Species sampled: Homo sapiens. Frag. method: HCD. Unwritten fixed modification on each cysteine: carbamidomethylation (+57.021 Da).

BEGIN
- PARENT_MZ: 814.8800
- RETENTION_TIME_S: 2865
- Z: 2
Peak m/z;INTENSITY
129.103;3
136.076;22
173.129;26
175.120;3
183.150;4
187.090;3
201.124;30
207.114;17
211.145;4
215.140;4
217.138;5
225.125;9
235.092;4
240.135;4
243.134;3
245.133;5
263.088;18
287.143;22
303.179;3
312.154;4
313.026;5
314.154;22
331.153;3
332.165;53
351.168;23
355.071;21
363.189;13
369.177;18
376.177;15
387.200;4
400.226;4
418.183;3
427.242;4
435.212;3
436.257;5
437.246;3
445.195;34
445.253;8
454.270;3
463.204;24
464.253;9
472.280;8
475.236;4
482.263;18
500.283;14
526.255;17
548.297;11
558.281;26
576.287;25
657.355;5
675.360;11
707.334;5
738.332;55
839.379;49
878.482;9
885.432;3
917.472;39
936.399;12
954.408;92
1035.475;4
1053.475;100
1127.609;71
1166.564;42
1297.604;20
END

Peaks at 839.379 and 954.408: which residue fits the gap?
The gap equals 115.029 and corresponds to aspartate (D), which has a residue mass of 115.027.

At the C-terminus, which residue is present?
Lysine, i.e. K.

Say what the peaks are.
| m/z | ion |
|---|---|
| 129.103 | y(1)-H2O |
| 136.076 | Y immonium |
| 173.129 | a(2) |
| 201.124 | b(2) |
| 217.138 | LM-CO internal |
| 235.092 | MM-CO internal |
| 245.133 | LM internal |
| 263.088 | MM internal |
| 314.154 | b(3)-H2O |
| 332.165 | b(3) |
| 363.189 | y(3) |
| 435.212 | a(4) |
| 445.195 | b(4)-H2O |
| 463.204 | b(4) |
| 526.255 | y(4) |
| 548.297 | a(5) |
| 558.281 | b(5)-H2O |
| 576.287 | b(5) |
| 657.355 | b(6)-H2O |
| 675.360 | b(6) |
| 738.332 | y(6) |
| 839.379 | y(7) |
| 936.399 | y(8)-H2O |
| 954.408 | y(8) |
| 1035.475 | y(9)-H2O |
| 1053.475 | y(9) |
| 1166.564 | y(10) |
| 1297.604 | y(11) |

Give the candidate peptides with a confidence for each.
SLMMLVDTPDYSEK - 0.99